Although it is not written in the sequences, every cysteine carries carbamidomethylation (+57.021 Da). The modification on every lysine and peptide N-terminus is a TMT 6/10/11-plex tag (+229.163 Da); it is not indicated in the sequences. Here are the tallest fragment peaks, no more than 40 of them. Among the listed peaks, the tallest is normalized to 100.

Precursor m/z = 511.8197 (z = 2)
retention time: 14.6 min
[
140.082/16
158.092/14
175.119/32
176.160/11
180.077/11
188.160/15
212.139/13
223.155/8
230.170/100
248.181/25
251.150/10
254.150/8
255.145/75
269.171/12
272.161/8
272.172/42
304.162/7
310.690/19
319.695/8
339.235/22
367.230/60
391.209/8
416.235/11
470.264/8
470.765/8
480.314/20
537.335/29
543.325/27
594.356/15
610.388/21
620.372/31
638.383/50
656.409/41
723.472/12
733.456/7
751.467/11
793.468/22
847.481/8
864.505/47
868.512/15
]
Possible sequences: {"HLGTIPR": 0.99}
Mods: only the fixed ones | Elemental formula: C43[13C]4H80N13[15N]O11 | Calculated mass: 1021.6236 Da | Protein match: Glial fibrillary acidic protein (Gfap, P47819) | Protein positions: 28-34 | Protein's organism: Rattus norvegicus | Precursor neutral mass: 1021.625 Da | Order taken from the database: none
Fragment annotation:
175.119 → y1
272.172 → y2
543.325 → y5
656.409 → y6
367.230 → b1
480.314 → b2
537.335 → b3
638.383 → b4
319.695 → b4 2+
751.467 → b5
158.092 → y1-NH3
255.145 → y2-NH3
620.372 → b4-H2O
310.690 → b4-H2O 2+
733.456 → b5-H2O
339.235 → a1
610.388 → a4
723.472 → a5
254.150 → internal LGT-H2O
272.161 → internal LGT
230.170 → tag ion

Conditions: Organism of origin: Rattus norvegicus. The sample: material: whole brain. Proteolysis: trypsin. The spectra come from Orbitrap Fusion, and fragmentation was by HCD.